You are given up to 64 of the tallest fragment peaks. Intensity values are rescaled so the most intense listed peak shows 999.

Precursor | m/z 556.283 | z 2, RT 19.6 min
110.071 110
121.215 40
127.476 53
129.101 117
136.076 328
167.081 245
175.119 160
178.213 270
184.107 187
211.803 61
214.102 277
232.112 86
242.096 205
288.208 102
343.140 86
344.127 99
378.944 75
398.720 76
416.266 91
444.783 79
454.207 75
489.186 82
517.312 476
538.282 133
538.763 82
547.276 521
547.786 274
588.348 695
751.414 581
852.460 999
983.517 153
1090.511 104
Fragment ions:
y1	175.119
y2	288.208
y3	416.266
y4	517.312
y5	588.348
y6	751.414
y7	852.460
y8	983.517
b2-H2O	242.096
b3-H2O	343.140
b3-NH3	344.127
a2	232.112
prec-H2O 2+	547.276
immonium Y	136.076
Putative peptide: QMTYATQLR
Conf.: 99%
Modifications: none
Molecular formula: C47H78N14O15S
Monoisotopic mass: 1110.5492 Da
Intensity explained: 66%
Bonds covered: 8 of 8
Measured neutral mass: 1110.551 Da

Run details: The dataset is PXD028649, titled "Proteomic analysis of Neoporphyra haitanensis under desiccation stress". Species sampled: Pyropia haitanensis. Sample details: material: thalli; treatment: desiccation to 5% relative water content. The peptides result from digestion with trypsin. Mass spectrometer Orbitrap Fusion Lumos, fragmentation HCD.